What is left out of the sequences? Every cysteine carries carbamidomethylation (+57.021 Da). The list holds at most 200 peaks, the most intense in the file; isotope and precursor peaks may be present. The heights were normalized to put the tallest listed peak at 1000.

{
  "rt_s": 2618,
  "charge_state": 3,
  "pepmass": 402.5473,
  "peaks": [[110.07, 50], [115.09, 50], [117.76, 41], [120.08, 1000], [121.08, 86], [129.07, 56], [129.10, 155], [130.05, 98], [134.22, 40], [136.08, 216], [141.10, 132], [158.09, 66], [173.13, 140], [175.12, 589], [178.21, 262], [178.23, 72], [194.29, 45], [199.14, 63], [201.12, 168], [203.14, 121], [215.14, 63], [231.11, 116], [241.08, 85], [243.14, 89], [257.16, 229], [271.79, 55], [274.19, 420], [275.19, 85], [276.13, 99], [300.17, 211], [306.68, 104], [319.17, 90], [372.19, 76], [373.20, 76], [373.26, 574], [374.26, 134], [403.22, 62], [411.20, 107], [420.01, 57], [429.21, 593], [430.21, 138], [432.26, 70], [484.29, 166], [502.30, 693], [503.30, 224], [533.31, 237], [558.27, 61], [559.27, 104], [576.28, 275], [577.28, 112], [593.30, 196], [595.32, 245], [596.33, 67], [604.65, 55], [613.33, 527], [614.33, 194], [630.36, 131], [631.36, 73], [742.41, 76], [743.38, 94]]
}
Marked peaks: 175.12 (y1 +R), 274.19 (y2 +V), 373.26 (y3 +V), 502.30 (y4 +E), 630.36 (y5 +Q), 300.17 (b2 +K[+114.0429]G), 429.21 (b3 +E), 576.28 (b4 +F), 158.09 (y1-NH3), 257.16 (y2-NH3), 484.29 (y4-H2O), 613.33 (y5-NH3), 306.68 (y5-H2O++), 411.20 (b3-H2O), 558.27 (b4-H2O), 199.14 (internal-VV), 276.13 (internal-FQ), 120.08 (imm(F)), 121.08 (imm(F) 13C), 275.19 (y2 13C), 374.26 (y3 13C), 430.21 (b3 13C), 503.30 (y4 13C), 577.28 (b4 13C), 614.33 (y5-NH3 13C), 631.36 (y5 13C)
Possible sequences:
* K[+114.0429]GEFQEVVR: 99%
PTMs: a diglycine remnant of ubiquitin on K1
Intensity explained: 66%
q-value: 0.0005
Protein match: Transducin beta-like protein 2 (TBL2, Q9Y4P3)
Protein positions: 263-271
Neutral mass: 1204.620 Da

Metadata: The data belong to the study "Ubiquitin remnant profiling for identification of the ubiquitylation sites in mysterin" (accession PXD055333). Taxonomy: Homo sapiens. Sample conditions: strain: HEK293T; material: cells; extract: K-ε-GG ubiquitin remnant peptide enrichment. Digested with trypsin. For these measurements the instrument was Orbitrap Fusion Lumos and fragmentation was done by HCD.